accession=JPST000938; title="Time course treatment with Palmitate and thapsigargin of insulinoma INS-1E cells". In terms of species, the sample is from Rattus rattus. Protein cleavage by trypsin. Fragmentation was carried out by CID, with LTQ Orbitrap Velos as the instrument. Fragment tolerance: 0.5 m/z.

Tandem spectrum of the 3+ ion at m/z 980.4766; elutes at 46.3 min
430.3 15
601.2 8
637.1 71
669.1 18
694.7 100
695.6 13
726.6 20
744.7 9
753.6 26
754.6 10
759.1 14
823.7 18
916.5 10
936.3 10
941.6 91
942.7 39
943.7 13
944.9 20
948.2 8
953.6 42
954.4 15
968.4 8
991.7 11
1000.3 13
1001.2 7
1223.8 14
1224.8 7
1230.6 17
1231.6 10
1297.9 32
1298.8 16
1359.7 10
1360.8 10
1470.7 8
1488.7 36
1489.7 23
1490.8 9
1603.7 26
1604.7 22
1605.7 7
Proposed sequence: (ac)-M(ox)RPLLRGPAGNDDEESSDSTPLLPSAR, fairly confident, 90%
Molecular formula: C121H199N37O46S | Monoisotopic mass: 2938.4091 Da | Error: -0.4 ppm | Explained intensity: 46% | Bond coverage: 8 of 26 | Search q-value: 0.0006 | Protein match: Sialin (Slc17a5, Q5Q0U0) | Stretches of unproven order: M1-R2, P3-D12, S16-D18, S19-T20, P21-L23, P24-R27
What each peak is: 430.3 = y4 | 669.1 = b12 2+ | 726.6 = b13 2+ | 744.7 = y14 2+ | 753.6 = y7 | 754.6 = y7 iso1 | 941.6 = y9 | 1000.3 = b18 2+ | 1230.6 = y12 | 1231.6 = y12 iso1 | 1297.9 = y25 2+ | 1359.7 = y13 | 1360.8 = y13 iso1 | 1470.7 = y14-H2O | 1488.7 = y14 | 1489.7 = y14 iso1 | 1603.7 = y15 | 1604.7 = y15 iso1